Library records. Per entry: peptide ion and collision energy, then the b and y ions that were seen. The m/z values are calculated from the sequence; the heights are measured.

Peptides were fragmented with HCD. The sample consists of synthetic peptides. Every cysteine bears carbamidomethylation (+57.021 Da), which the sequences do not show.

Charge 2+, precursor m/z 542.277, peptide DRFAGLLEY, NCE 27
- 182.081 [72] = y1
- 272.135 [2] = b2
- 311.124 [12] = y2
- 330.677 [3] = b6^2
- 387.219 [6] = b7^2
- 424.208 [4] = y3
- 451.740 [3] = b8^2
- 490.241 [5] = b4
- 547.262 [7] = b5
- 660.346 [80] = b6
- 773.430 [100] = b7
- 902.473 [92] = b8

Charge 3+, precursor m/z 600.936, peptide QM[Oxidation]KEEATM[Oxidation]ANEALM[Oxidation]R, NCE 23
- 175.119 [10] = y1
- 276.101 [5] = b2
- 322.154 [20] = y2
- 375.184 [15] = y6^2
- 410.703 [7] = y7^2
- 417.687 [5] = b7^2
- 435.238 [39] = y3
- 484.220 [29] = y8^2
- 491.204 [41] = b8^2
- 506.276 [78] = y4
- 526.723 [34] = b9^2
- 534.744 [29] = y9^2
- 583.744 [22] = b10^2
- 635.318 [76] = y5
- 648.266 [32] = b11^2
- 662.281 [5] = b5
- 733.319 [7] = b6
- 749.361 [98] = y6
- 763.353 [20] = y13^2
- 820.398 [100] = y7
- 836.871 [5] = y14^2

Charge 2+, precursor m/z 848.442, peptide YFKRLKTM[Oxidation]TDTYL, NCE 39
- 132.102 [9] = y1
- 295.165 [65] = y2
- 311.139 [24] = b2
- 418.761 [17] = b6^2
- 469.285 [19] = b7^2
- 542.802 [11] = b8^2
- 593.326 [11] = b9^2
- 595.335 [85] = b4
- 650.840 [22] = b10^2
- 708.419 [28] = b5
- 836.514 [100] = b6
- 937.562 [26] = b7
- 1300.672 [9] = b10

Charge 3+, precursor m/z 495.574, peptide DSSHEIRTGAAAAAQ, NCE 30
- 147.076 [49] = y1
- 218.114 [12] = y2
- 427.157 [3] = b4
- 492.231 [3] = b9^2
- 527.749 [16] = b10^2
- 556.200 [4] = b5
- 563.268 [52] = b11^2
- 598.786 [100] = b12^2
- 634.305 [79] = b13^2
- 669.284 [1] = b6
- 669.823 [15] = b14^2
- 1125.528 [2] = b11
- 1196.565 [3] = b12
- 1267.603 [2] = b13

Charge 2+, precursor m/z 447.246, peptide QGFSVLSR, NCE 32
- 175.119 [21] = y1
- 186.087 [9] = b2
- 262.151 [35] = y2
- 333.156 [6] = b3
- 375.235 [100] = y3
- 474.303 [45] = y4
- 561.336 [92] = y5
- 708.404 [49] = y6
- 765.425 [31] = y7

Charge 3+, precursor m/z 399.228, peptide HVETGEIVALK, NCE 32
- 147.113 [84] = y1
- 215.655 [3] = y4^2
- 237.135 [80] = b2
- 260.197 [67] = y2
- 272.197 [4] = y5^2
- 331.234 [78] = y3
- 366.177 [12] = b3
- 430.302 [100] = y4
- 524.246 [16] = b5
- 543.386 [39] = y5
- 653.289 [24] = b6
- 672.429 [6] = y6
- 729.451 [4] = y7
- 766.373 [4] = b7

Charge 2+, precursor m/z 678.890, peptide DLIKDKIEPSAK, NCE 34
- 147.113 [92] = y1
- 218.150 [29] = y2
- 229.118 [63] = b2
- 305.182 [19] = y3
- 402.235 [100] = y4
- 508.293 [35] = y9^2
- 531.277 [18] = y5
- 564.835 [36] = y10^2
- 585.324 [16] = b5
- 621.377 [14] = y11^2
- 644.361 [21] = y6
- 772.456 [27] = y7
- 887.483 [60] = y8
- 955.546 [21] = b8
- 1015.578 [56] = y9

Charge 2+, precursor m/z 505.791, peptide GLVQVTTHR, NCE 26
- 171.113 [35] = b2
- 175.119 [13] = y1
- 270.181 [34] = b3
- 312.178 [10] = y2
- 371.204 [35] = y6^2
- 398.240 [17] = b4
- 413.226 [23] = y3
- 420.738 [94] = y7^2
- 477.280 [8] = y8^2
- 514.273 [99] = y4
- 598.356 [3] = b6
- 613.342 [98] = y5
- 741.400 [100] = y6
- 836.462 [2] = b8
- 840.469 [25] = y7

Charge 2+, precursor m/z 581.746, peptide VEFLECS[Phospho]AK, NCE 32
- 147.113 [27] = y1
- 218.150 [7] = y2
- 229.118 [100] = b2
- 376.187 [17] = b3
- 385.148 [5] = y3
- 467.691 [4] = y7^2
- 545.179 [9] = y4
- 674.221 [21] = y5
- 787.306 [37] = y6
- 934.374 [65] = y7
- 1063.417 [10] = y8

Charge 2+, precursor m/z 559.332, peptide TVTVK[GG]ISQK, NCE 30
- 147.113 [15] = y1
- 201.123 [41] = b2
- 275.171 [4] = y2
- 302.171 [9] = b3
- 359.216 [3] = y5^2
- 362.203 [17] = y3
- 408.751 [3] = y6^2
- 459.274 [19] = y7^2
- 475.287 [16] = y4
- 508.809 [3] = y8^2
- 643.377 [4] = b5
- 717.425 [38] = y5
- 816.494 [20] = y6
- 917.541 [100] = y7

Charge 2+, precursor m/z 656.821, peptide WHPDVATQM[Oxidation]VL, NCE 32
- 132.102 [17] = y1
- 231.170 [27] = y2
- 324.146 [100] = b2
- 353.669 [7] = b6^2
- 378.206 [12] = y3
- 404.193 [17] = b7^2
- 468.222 [17] = b8^2
- 536.225 [10] = b4
- 541.740 [49] = b9^2
- 635.294 [15] = b5
- 706.331 [40] = b6
- 807.378 [19] = b7
- 935.437 [73] = b8
- 1082.472 [53] = b9
- 1181.541 [8] = b10

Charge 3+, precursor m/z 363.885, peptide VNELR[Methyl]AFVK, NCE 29
- 147.113 [85] = y1
- 214.119 [9] = b2
- 246.181 [23] = y2
- 317.705 [9] = y5^2
- 374.247 [32] = y6^2
- 393.250 [4] = y3
- 438.769 [30] = y7^2
- 464.287 [7] = y4
- 495.790 [100] = y8^2
- 634.404 [9] = y5
- 747.488 [26] = y6
- 844.468 [51] = b7
- 876.530 [7] = y7

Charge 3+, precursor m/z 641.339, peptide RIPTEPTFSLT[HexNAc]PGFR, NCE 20
- 238.634 [22] = y4^2
- 471.756 [7] = b8^2
- 476.262 [100] = y4
- 515.272 [8] = b9^2
- 571.814 [7] = b10^2
- 597.336 [32] = b5
- 723.877 [8] = b11^2
- 795.436 [29] = b7
- 942.504 [20] = b8
- 1029.536 [22] = b9
- 1142.620 [6] = b10